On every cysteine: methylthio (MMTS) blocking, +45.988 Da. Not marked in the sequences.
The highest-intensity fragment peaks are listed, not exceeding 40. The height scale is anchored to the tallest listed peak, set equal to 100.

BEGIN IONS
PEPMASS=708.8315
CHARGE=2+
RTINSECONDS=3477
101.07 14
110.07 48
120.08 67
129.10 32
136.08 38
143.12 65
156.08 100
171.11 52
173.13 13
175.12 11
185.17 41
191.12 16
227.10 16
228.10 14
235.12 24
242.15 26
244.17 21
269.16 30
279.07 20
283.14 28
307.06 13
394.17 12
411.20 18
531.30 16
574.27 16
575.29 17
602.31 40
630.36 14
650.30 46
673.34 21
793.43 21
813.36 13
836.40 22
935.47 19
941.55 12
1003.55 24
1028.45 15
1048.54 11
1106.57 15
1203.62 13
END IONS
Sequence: AVAFSQYPHFSY (strong)
Formula: C69H89N15O18; Precursor mass error: -1.8 ppm; Share of listed intensity explained: 36%; Bond coverage: 5 of 11; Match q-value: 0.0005; Measured neutral mass: 1415.648 Da; Residues whose order the peaks leave open: A1-V2, S5-Q6, P8-Y12
Fragment annotation:
101.07	Imm-Q
110.07	Imm-H
120.08	Imm-F
136.08	Imm-Y
143.12	a2
171.11	b2
242.15	b3
650.30	y5
813.36	y6
1028.45	y8

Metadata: Source organism: Saccharomyces cerevisiae. Experimental condition: material: mitochondria; method: Orbitrap Exploris 480, DDA positive mode. Enzymatic digestion was performed using trypsin.